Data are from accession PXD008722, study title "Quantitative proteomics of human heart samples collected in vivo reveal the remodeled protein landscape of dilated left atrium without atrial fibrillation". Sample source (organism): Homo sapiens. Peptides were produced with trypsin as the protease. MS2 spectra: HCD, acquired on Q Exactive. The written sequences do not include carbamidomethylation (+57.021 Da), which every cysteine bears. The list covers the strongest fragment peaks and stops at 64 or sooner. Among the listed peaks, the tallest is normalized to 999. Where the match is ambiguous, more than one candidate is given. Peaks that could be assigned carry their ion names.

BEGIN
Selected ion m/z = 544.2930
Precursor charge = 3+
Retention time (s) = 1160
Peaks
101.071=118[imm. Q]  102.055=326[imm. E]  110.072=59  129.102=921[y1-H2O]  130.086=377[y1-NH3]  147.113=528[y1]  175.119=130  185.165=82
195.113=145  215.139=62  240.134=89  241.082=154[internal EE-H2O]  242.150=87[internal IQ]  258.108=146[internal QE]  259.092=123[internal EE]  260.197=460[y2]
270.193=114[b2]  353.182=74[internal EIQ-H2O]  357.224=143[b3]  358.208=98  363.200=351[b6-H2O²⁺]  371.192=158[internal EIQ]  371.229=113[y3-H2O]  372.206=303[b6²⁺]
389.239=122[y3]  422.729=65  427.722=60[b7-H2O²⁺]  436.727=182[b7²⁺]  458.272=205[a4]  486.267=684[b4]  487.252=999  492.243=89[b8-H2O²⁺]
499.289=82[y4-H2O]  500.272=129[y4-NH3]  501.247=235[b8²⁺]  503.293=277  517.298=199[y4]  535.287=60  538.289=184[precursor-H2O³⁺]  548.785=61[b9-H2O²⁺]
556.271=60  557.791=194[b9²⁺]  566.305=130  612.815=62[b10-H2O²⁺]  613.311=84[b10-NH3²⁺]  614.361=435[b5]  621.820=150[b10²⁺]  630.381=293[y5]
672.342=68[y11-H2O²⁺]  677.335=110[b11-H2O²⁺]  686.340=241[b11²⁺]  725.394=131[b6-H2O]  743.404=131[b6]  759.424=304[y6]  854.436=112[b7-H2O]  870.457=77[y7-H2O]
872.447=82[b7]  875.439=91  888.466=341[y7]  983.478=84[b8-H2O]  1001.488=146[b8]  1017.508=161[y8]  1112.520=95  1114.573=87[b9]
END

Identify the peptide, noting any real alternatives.
1. RLSEKEEEIQELK	99%

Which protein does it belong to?
cGMP-dependent protein kinase 1 (PRKG1, Q13976), residues 25 to 37.

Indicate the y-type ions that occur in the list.
y1, y2, y3, y4, y5, y6, y7 and y8.